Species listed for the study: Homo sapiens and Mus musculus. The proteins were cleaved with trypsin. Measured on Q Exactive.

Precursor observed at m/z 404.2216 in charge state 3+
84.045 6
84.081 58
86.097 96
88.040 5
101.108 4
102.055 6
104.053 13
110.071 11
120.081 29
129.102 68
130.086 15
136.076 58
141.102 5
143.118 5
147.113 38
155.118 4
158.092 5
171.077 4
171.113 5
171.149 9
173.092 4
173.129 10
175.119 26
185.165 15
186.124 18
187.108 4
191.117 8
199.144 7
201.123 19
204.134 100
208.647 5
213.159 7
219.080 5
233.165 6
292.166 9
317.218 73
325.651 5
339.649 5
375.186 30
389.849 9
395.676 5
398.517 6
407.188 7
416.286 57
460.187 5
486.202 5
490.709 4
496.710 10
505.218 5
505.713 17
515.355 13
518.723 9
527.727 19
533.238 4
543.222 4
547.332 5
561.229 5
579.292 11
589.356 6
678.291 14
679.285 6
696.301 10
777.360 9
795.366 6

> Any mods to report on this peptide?
Nope.

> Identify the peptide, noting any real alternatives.
YKDMGTVVLGK
Conf.: firm, 99%

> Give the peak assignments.
imm. K-NH3 84.081, imm. L/I 86.097, imm. D 88.040, imm. K 101.108, imm. M 104.053, y1-H2O 129.102, y1-NH3 130.086, imm. Y 136.076, int. LG-CO 143.118, y1 147.113, int. LG 171.113, int. VV-CO 171.149, int. TV-CO 173.129, int. VL-CO 185.165, y2-H2O 186.124, y2-NH3 187.108, int. VV 199.144, int. TV 201.123, y2 204.134, y4(2+) 208.647, int. VL 213.159, b2 292.166, y3 317.218, b6-H2O(2+) 339.649, b3 407.188, y4 416.286, y5 515.355, b6-H2O 678.291, b6 696.301, b7-H2O 777.360, b7 795.366

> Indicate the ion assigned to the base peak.
m/z 204.134 is labelled y2, which refers to the last 2 residues (GK), charge 1+.